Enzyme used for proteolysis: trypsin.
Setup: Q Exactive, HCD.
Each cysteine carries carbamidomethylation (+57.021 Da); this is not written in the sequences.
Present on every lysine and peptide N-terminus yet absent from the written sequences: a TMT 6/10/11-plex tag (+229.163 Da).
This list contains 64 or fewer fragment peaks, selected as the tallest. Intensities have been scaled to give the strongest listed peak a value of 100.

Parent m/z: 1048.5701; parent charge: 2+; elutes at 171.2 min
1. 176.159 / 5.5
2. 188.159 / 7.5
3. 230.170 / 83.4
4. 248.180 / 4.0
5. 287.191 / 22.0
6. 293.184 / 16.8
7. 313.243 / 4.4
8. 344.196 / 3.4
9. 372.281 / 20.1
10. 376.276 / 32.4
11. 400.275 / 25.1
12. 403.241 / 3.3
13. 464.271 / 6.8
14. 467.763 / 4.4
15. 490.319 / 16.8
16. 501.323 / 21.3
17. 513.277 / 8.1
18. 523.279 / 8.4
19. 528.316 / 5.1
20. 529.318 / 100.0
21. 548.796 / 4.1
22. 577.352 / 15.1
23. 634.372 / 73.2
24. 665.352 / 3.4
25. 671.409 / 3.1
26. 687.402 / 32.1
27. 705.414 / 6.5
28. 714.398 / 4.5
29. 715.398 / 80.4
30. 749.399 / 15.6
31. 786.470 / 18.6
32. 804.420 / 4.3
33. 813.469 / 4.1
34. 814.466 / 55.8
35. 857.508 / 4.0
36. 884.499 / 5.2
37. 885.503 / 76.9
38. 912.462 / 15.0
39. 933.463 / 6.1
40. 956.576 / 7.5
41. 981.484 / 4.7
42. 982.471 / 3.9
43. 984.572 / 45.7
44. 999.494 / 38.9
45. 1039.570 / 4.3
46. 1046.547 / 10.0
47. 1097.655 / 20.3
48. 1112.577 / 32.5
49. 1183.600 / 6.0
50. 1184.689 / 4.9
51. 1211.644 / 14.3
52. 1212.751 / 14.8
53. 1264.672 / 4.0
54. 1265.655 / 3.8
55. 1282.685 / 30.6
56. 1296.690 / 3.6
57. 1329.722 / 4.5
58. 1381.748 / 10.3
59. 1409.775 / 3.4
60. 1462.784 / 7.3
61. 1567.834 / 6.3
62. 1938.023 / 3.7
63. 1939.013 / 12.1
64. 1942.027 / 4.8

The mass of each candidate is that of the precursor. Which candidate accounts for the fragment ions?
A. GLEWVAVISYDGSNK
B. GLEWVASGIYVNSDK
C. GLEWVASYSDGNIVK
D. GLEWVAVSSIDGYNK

Selected: A, GLEWVAVISYDGSNK. Matching b and y ions: 22 for A, 11 for B, 11 for C and 15 for D.

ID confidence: near certain
Matched peaks: 376.276 [y1]; 490.319 [y2]; 577.352 [y3]; 634.372 [y4]; 749.399 [y5]; 912.462 [y6]; 999.494 [y7]; 1112.577 [y8]; 1211.644 [y9]; 1282.685 [y10]; 1381.748 [y11]; 1567.834 [y12]; 287.191 [b1]; 400.275 [b2]; 529.318 [b3]; 715.398 [b4]; 814.466 [b5]; 885.503 [b6]; 984.572 [b7]; 1097.655 [b8]; 1184.689 [b9]; 1462.784 [b11]; 981.484 [y7-H2O]; 982.471 [y7-NH3]; 1264.672 [y10-H2O]; 1265.655 [y10-NH3]; 372.281 [a2]; 501.323 [a3]; 687.402 [a4]; 786.470 [a5]; 857.508 [a6]; 956.576 [a7]; 1039.570 [precursor-H2O(2+)]; 230.170 [intact tag]